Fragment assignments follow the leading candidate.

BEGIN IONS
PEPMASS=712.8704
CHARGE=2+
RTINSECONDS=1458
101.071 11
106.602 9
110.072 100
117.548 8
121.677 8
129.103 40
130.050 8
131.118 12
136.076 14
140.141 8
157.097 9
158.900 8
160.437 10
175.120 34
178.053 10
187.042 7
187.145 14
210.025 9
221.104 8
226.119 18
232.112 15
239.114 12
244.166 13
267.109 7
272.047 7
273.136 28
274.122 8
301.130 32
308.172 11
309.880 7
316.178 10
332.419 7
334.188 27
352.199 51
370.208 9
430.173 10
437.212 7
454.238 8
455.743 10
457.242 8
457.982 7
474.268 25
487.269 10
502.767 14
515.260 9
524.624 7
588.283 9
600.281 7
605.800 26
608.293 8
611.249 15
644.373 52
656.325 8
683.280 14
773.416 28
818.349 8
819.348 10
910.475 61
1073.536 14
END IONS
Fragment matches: 175.120 is y1 +R, 474.268 is y4 +PTT, 644.373 is y6 +GL, 773.416 is y7 +E, 910.475 is y8 +H, 455.743 is y8^2+, 1073.536 is y9 +Y, 605.800 is y10^2+ +H, 656.325 is y11^2+ +T, 352.199 is b3 +LTH, 515.260 is b4 +Y, 457.242 is y4-NH3, 334.188 is b3-H2O, 187.145 is a2, 487.269 is a4, 221.104 is int(TH-H2O), 239.114 is int(TH), 267.109 is int(HE), 273.136 is int(HY-CO), 301.130 is int(HY), 430.173 is int(YHE), 437.212 is int(HEGL), 110.072 is imm(H), 136.076 is imm(Y)
Assignment: LTHYHEGLPTTR
Match confidence: 0.99
Chemical formula: C63H97N19O19 | Calculated mass: 1423.7208 Da | Bond coverage: 8 of 11 | From protein: Procollagen-lysine,2-oxoglutarate 5-dioxygenase 1 (PLOD1, Q02809) | Residues: 704-715 | Species: Homo sapiens | Neutral mass: 1423.726 Da

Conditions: Source species: Homo sapiens. Sample conditions: strain: MDA-MB-231; material: conditioned medium (secretome); health: breast cancer; time: 48 h conditioning. Digestion protease: trypsin. Recorded on Q Exactive HF.